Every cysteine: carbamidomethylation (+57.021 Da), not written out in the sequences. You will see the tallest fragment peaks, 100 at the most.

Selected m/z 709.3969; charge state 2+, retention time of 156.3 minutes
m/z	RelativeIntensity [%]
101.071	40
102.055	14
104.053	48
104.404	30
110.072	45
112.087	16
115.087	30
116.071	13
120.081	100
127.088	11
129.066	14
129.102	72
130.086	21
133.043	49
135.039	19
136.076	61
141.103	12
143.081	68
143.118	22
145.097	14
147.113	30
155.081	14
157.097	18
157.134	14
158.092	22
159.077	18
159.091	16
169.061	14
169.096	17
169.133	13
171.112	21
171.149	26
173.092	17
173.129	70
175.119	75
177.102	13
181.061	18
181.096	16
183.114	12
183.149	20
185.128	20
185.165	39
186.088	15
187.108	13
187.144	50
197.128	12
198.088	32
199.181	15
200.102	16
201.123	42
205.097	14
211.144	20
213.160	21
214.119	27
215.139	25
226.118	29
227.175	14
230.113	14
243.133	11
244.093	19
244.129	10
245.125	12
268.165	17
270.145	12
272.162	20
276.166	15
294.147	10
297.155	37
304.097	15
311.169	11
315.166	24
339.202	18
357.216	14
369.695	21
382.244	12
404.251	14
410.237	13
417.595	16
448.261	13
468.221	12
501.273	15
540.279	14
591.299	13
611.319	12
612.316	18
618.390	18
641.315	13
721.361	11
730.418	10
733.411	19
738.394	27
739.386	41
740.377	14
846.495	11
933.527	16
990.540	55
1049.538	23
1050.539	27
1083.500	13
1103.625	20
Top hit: AAATLGSIDTLSAVK
Match confidence: 99%
PTMs: none; Molecular formula: C61H108N16O22; Monoisotopic mass: 1416.7824 Da; Intensity explained: 20%; Bonds covered: 9 of 14; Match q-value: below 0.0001; Protein match: Flagellar hook-associated protein 2 (fliD, A0ABR4RHA6); Residues: 59-73; Observed mass: 1416.779 Da
Fragment assignments: 115.087 (a2); 129.102 (y1-H2O); 130.086 (y1-NH3); 143.081 (b2); 147.113 (y1); 214.119 (b3); 297.155 (b4-H2O); 315.166 (b4); 404.251 (y4); 410.237 (b5-H2O); 733.411 (y7); 846.495 (y8); 933.527 (y9); 990.540 (y10); 1103.625 (y11)

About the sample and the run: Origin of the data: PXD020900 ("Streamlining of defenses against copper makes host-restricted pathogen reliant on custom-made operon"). Organism of origin: Bordetella bronchiseptica. Recorded for this sample: material: cells; medium: Stainer-Scholte medium. Proteins were subjected to digestion with trypsin. The data come from Q Exactive.